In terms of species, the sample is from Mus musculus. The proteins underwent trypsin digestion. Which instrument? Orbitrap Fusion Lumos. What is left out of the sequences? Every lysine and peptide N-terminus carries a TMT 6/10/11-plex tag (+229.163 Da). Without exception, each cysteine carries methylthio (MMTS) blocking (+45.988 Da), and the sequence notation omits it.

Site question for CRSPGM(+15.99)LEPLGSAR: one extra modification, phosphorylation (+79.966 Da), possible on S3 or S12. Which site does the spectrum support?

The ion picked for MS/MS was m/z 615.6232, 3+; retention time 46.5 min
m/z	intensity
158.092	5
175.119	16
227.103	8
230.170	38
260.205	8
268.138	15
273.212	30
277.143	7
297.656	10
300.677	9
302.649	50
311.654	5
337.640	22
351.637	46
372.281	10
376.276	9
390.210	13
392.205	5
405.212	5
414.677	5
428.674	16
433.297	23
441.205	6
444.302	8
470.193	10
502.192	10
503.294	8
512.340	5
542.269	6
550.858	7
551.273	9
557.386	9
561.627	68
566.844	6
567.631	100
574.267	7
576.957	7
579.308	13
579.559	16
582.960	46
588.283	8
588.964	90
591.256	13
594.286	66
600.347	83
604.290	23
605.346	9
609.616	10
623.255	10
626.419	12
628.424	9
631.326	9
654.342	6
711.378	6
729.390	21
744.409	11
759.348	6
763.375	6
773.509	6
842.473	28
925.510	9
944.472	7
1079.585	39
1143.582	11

Checked against b(3)(2+) at 351.637, y(6) at 600.347 and y(8) at 842.473: S3 fits, no fit for S12. The peptide is CRS(+79.97)PGM(+15.99)LEPLGSAR; the site is S3.

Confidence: 90%
Assignments:
158.092 → y(1)-NH3
175.119 → y(1)
230.170 → cleaved tag
268.138 → b(2)(2+)
300.677 → y(6)(2+)
302.649 → b(3)-H3PO4(2+)
351.637 → b(3)(2+)
390.210 → y(4)
428.674 → b(5)(2+)
502.192 → b(6)(2+)
503.294 → y(5)
574.267 → b(8)-H3PO4(2+)
582.960 → precursor-H3PO4(3+)
594.286 → precursor-CH4SO(3+)
600.347 → y(6)
604.290 → b(3)-H3PO4
609.616 → precursor-H2O(3+)
623.255 → b(8)(2+)
711.378 → y(7)-H2O
729.390 → y(7)
842.473 → y(8)
925.510 → y(9)-CH4SO
1079.585 → y(11)-CH4SO
1143.582 → y(11)